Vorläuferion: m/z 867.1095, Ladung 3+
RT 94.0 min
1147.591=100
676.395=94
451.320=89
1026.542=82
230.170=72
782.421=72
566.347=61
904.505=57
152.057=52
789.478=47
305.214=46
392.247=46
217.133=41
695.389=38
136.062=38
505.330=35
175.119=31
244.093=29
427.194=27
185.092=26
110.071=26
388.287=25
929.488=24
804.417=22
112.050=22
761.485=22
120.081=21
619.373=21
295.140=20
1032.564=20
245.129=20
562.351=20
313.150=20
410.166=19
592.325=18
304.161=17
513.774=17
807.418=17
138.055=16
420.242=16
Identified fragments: y1 at 451.320, y2 at 566.347, y3 at 695.389, y4 at 782.421, y5 at 929.488, y6 at 1026.542, y6^2 at 513.774, b1 at 392.247, b2 at 505.330, b3 at 562.351, b4 at 619.373, b5 at 676.395, b6 at 789.478, b7 at 904.505, b8 at 1032.564, b9 at 1147.591, a6 at 761.485, PS internal at 185.092, PF-CO internal at 217.133, DQ internal at 244.093, PF internal at 245.129, PSQ-H2O internal at 295.140, PSQ internal at 313.150, PSQN internal at 427.194, imm(F) at 120.081, whole tag at 305.214
Putative IDs:
  (tmtpro)-SIGGGIDQDPSQNPFSEDK(tmtpro) - confident
Mods: a TMTpro tag on the N-terminus and a TMTpro tag on K19
Formula: C99[13C]14H177N25[15N]4O40
Precursor mass error: +0.3 ppm
Intensity explained: 74%
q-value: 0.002
Organism: Homo sapiens
Specificity: one end was not made by the enzyme

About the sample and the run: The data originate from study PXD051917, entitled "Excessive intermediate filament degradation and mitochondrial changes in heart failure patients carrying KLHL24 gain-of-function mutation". This sample is of Homo sapiens origin. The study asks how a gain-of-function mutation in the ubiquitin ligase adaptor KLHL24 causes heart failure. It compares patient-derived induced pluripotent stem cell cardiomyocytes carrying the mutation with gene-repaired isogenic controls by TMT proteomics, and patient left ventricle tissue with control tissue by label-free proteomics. Proteins were subjected to digestion with trypsin. Instrument and fragmentation method: Orbitrap Exploris 480, HCD.